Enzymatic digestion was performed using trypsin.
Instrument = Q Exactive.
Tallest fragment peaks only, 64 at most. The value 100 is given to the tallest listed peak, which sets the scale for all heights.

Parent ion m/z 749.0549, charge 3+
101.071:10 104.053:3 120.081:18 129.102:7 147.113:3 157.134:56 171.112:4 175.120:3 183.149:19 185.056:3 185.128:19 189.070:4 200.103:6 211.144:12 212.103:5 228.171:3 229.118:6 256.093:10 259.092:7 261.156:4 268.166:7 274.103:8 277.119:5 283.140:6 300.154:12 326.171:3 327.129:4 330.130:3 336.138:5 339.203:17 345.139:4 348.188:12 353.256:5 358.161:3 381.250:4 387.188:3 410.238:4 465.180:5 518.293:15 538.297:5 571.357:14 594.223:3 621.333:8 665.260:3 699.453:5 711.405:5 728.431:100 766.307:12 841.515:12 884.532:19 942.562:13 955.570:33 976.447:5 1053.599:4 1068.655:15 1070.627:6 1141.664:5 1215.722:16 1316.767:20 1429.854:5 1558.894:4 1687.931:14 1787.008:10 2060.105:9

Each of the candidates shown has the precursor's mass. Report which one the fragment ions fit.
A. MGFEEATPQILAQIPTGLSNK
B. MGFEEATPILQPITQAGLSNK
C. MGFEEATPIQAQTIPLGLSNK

Option C, MGFEEATPIQAQTIPLGLSNK. Matches (b and y ions) = 11 for A, 11 for B and 16 for C.

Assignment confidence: high, 99%
Fragment matches:
y7	728.43
immonium F	120.08
internal PIQ	339.20
y5	518.29
y9	942.56
b7	766.31
y8	841.52
y3	348.19
immonium Q	101.07
internal PLG	268.17
y1-H2O	129.10
y10	1070.63
internal PIQAQ	538.30
b3	336.14
b9	976.45
y7-NH3	711.41
b4	465.18
y11	1141.66
internal IPLG	381.25
y2	261.16
b2	189.07
internal PIQA	410.24
y10-NH3	1053.60
b6	665.26
internal EEA	330.13
y1	147.11
b5	594.22
immonium M	104.05